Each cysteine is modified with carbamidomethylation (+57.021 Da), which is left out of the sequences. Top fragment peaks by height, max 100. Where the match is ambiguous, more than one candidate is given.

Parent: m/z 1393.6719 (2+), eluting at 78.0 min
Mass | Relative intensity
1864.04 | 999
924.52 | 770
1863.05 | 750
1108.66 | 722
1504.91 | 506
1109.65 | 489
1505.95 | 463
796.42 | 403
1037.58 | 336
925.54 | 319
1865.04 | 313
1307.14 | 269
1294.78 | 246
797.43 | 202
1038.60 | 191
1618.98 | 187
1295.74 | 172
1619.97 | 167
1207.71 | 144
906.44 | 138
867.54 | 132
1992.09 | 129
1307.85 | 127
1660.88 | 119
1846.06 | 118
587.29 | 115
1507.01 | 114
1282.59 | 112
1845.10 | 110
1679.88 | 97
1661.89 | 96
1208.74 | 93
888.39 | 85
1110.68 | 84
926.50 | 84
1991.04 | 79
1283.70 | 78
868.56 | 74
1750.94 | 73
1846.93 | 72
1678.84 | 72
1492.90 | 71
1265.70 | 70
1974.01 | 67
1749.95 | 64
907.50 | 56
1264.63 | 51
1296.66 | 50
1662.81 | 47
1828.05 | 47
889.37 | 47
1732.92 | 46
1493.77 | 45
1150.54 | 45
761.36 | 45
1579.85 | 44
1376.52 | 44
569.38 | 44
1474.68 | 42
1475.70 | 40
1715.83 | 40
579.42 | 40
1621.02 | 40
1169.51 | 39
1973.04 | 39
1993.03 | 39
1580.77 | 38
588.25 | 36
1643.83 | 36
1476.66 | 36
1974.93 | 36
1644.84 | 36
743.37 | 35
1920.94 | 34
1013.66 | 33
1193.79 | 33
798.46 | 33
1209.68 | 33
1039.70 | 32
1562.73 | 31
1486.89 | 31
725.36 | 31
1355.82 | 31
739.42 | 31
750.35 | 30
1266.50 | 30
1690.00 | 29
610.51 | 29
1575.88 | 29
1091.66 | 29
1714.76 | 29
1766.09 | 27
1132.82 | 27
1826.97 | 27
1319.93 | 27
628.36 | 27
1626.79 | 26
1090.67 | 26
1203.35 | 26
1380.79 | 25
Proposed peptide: SSPMGSVDYPFNPLSVALGAGCSFVAR (0.99)
Calculated mass: 2785.3204 Da; Precursor mass error: +3.2 ppm; Intensity explained: 73%
Ions assigned: 1864.04 -> y18 iso1, 924.52 -> y9 or b9, 1863.05 -> y18, 1108.66 -> y11, 1504.91 -> y15, 1109.65 -> y11 iso1, 1505.95 -> y15 iso1, 796.42 -> y7, 1037.58 -> y10, 1294.78 -> y13, 797.43 -> y7 iso1, 1038.60 -> y10 iso1, 1618.98 -> y16, 1295.74 -> y13 iso1, 1619.97 -> y16 iso1, 1207.71 -> y12, 906.44 -> b9-H2O, 867.54 -> y8, 1660.88 -> b16-H2O, 1282.59 -> b12, 1845.10 -> y18-H2O or b18-H2O, 1208.74 -> y12 iso1, 1991.04 -> b20, 1283.70 -> b12 iso1, 868.56 -> y8 iso1, 1750.94 -> b17 iso1, 1678.84 -> b16, 1492.90 -> b14, 1265.70 -> b12-NH3, 1974.01 -> b20-NH3, 1749.95 -> b17, 1264.63 -> b12-H2O, 1732.92 -> b17-NH3, 1493.77 -> b14 iso1, 1150.54 -> b11-H2O, 761.36 -> b8, 1579.85 -> b15, 1474.68 -> b14-H2O, 579.42 -> y5, 1973.04 -> b20-H2O, 1580.77 -> b15 iso1, 1974.93 -> b20-NH3 iso1, 743.37 -> b8-H2O, 1013.66 -> y19²⁺, 1562.73 -> b15-NH3, 1486.89 -> y15-H2O, 739.42 -> y6, 1266.50 -> b12-NH3 iso1, 1091.66 -> y11-NH3, 1766.09 -> y17, 628.36 -> b7-H2O, 1090.67 -> y11-H2O

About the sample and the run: Material from Cutibacterium granulosum DSM 20700 was analysed. Digestion was done with trypsin. The fragmentation method was CID, and the measurements were made on Orbitrap Fusion Lumos. Low-resolution MS/MS; allow 0.5 m/z on fragment masses.